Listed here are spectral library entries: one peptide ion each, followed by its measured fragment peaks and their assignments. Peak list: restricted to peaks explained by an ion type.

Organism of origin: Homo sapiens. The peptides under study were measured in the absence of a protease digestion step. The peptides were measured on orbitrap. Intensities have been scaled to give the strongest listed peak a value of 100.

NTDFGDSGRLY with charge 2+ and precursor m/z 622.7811
86.095 24 immonium L/I
87.056 9 a(1)
88.039 10 immonium D
120.081 32 immonium F
136.075 28 immonium Y
182.081 14 y(1)
188.103 32 a(2)
198.087 12 b(2)-H2O
199.071 14 b(2)-NH3
216.098 62 b(2)
217.081 4 int(TD)
295.165 3 y(2)
313.114 12 b(3)-H2O
314.097 9 b(3)-NH3
331.124 14 b(3)
508.288 11 y(4)
595.320 77 y(5)
710.347 25 y(6)
749.360 3 y(7)-H2O
767.367 100 y(7)
914.436 98 y(8)
1012.440 3 y(9)-NH3
1029.462 86 y(9)
Chance of being right: 99%

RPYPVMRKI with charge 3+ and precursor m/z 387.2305
84.081 6 immonium K-NH3
86.097 30 immonium L/I
104.053 5 immonium M
112.087 4 immonium R-NH3
132.102 5 y(1)
136.075 50 immonium Y
254.161 28 b(2)
288.148 3 int(MR)
389.228 8 a(3)
399.213 7 b(3)-H2O
416.246 4 int(MRK)
416.298 4 y(3)
417.223 100 b(3)
530.315 4 y(4)-NH3
547.338 64 y(4)
613.346 4 b(5)
629.379 3 y(5)-NH3
646.404 29 y(5)
743.457 28 y(6)
1028.574 11 b(8)
1159.671 34 p
Chance of being right: 99%

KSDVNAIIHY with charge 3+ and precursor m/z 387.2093
84.081 47 immonium K-NH3
86.097 100 immonium L/I
87.056 24 immonium N
110.071 42 immonium H
136.076 26 immonium Y
182.080 7 y(1)
223.155 10 int(IH-CO)
251.150 62 int(IH)
301.127 10 y(2)-H2O
313.150 7 b(3)-H2O
319.140 75 y(2)
331.160 17 b(3)
364.233 8 int(IIH)
402.234 7 a(4)
430.230 29 b(4)
432.224 52 y(3)
527.244 19 b(5)-NH3
544.271 10 b(5)
545.311 11 y(4)
598.284 12 b(6)-NH3
615.307 20 b(6)
616.341 10 y(5)
Chance of being right: 99%